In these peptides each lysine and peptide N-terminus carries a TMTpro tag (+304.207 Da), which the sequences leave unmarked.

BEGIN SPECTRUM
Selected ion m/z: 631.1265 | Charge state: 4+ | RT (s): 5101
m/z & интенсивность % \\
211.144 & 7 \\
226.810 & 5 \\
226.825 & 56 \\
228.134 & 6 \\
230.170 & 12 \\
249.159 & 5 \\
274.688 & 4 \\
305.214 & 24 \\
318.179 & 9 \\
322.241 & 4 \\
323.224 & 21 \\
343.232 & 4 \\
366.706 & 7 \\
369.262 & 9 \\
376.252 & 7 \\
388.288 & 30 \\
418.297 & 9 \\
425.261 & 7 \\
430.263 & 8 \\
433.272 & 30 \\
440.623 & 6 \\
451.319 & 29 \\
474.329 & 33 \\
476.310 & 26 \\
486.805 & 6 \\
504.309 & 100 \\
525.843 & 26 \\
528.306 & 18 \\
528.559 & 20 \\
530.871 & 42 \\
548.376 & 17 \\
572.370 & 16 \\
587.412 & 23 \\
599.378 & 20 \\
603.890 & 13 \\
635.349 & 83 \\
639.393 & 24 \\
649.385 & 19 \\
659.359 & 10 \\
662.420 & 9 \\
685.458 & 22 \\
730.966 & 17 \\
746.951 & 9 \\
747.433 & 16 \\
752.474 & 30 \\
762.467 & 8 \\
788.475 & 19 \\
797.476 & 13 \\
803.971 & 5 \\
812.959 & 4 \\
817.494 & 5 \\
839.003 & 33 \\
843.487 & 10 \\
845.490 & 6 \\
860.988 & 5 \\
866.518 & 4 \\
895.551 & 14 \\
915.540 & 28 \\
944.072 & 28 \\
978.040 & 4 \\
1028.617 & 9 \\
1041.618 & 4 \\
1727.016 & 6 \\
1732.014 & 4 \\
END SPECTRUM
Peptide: QAMPITDKIYLTLIHR - firm
Formula: C103[13C]14H195N25[15N]4O29S
Matched intensity: 49%
Bonds covered: 12 of 15
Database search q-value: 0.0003
Protein: Dihydrofolate reductase (folA, Q6MID1)
Taxon: Bdellovibrio bacteriovorus
Neutral mass: 2520.477 Da
Order not fixed by the main ion series: T12-L13, I14-R16
Identified fragments:
- 211.14: internal PI
- 305.21: whole tag
- 425.26: y3
- 433.27: b1
- 476.31: a2
- 504.31: b2
- 635.35: b3
- 639.39: y5
- 649.39: internal TDK
- 730.97: y9++
- 747.43: b8++
- 752.47: y6
- 762.47: internal ITDK
- 788.48: y10++
- 803.97: b9++
- 817.49: a5
- 839.00: y11++
- 845.49: b5
- 895.55: y12++
- 915.54: y7
- 944.07: y13++
- 1028.62: y8

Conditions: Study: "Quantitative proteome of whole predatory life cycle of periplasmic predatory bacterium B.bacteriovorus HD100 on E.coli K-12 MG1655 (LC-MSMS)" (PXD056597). Species: Bdellovibrio bacteriovorus HD100. Recorded for this sample: strain: HD100 and K-12 MG1655; material: cell pellet; genotype: wild type; medium: Ca/HEPES buffer. The digestion used trypsin. MS used: Orbitrap Fusion Lumos.